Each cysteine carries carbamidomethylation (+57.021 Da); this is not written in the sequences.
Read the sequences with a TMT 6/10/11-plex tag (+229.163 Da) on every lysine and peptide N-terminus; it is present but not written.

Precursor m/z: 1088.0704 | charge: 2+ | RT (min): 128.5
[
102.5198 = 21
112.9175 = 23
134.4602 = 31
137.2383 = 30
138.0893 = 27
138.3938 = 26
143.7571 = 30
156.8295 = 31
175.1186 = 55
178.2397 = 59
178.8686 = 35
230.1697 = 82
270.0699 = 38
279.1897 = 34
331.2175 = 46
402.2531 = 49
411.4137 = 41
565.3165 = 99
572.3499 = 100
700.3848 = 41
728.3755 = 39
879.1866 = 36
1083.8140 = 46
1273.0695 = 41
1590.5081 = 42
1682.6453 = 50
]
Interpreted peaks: y1 +R (175.1186), y5 (572.3499), b1 +T (331.2175), b2 +A (402.2531), b3 +Y (565.3165), b4 +Y (728.3755), a4 (700.3848), tag ion (230.1697)
Candidate peptides:
- TAYYLTSQTMVDNVALR, highly likely, 90%
PTMs: only the fixed ones
Molecular formula: C93[13C]4H156N23[15N]O30S
Explained intensity: 44%
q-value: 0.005
Protein: Enoyl-CoA hydratase domain-containing protein 3, mitochondrial (ECHDC3, A0ABI7XWY7)
Protein positions: 256-272
Observed mass: 2174.126 Da

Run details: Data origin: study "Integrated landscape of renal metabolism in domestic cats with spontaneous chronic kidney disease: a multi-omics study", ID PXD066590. The material is from Felis catus. Sample details: material: kidney cortex. Enzymatic digestion was performed using trypsin. MS/MS acquired on Orbitrap Fusion Lumos.